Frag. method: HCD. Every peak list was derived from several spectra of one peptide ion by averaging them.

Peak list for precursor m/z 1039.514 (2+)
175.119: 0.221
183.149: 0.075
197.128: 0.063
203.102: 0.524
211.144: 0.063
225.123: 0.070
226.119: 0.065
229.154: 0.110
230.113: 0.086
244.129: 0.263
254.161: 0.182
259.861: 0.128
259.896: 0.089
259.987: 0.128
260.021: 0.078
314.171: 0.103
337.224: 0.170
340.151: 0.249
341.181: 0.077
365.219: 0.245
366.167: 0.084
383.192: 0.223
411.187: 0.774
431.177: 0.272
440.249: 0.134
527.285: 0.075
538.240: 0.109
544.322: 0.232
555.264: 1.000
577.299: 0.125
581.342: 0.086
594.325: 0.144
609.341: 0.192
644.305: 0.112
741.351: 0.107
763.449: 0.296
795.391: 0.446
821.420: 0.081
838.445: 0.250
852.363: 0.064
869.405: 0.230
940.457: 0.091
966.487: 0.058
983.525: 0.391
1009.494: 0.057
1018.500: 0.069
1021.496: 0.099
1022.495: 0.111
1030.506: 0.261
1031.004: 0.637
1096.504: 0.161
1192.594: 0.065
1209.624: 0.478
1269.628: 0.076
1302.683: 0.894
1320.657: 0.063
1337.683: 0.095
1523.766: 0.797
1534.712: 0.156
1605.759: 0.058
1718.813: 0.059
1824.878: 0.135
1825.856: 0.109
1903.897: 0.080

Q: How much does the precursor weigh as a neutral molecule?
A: Multiplying (m/z − 1.00728) by 2 gives a neutral mass of 2077.013 Da.

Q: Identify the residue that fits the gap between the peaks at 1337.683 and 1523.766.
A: A gap of 186.083 fits tryptophan (W), residue mass 186.079.

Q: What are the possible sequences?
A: PRWDWQPEPVNEALNAR, confident

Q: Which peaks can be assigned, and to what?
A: y1 (175.119) | internal PV (197.128) | internal QP (226.119) | b2 (254.161) | internal EAL (314.171) | b3 (440.249) | y5-NH3 (527.285) | b4-NH3 (538.240) | y5 (544.322) | b4 (555.264) | internal RWDW (644.305) | b5 (741.351) | b6-NH3 (852.363) | b6 (869.405) | y9 (983.525) | precursor-H2O(2+) (1030.506) | precursor-NH3(2+) (1031.004) | y11 (1209.624) | y12-NH3 (1320.657) | y12 (1337.683) | y13 (1523.766) | b12 (1534.712) | b13 (1605.759) | b14 (1718.813) | y15 (1824.878) | y15+i (1825.856) | b16 (1903.897)

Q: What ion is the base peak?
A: The m/z 555.264 peak is b4, meaning the first 4 residues (PRWD), charge 1+.

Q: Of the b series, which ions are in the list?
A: b2, b3, b4, b5, b6, b12, b13, b14 and b16.

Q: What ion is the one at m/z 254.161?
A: Peak m/z 254.161 -> b2: the first 2 residues (PR), charge 1+.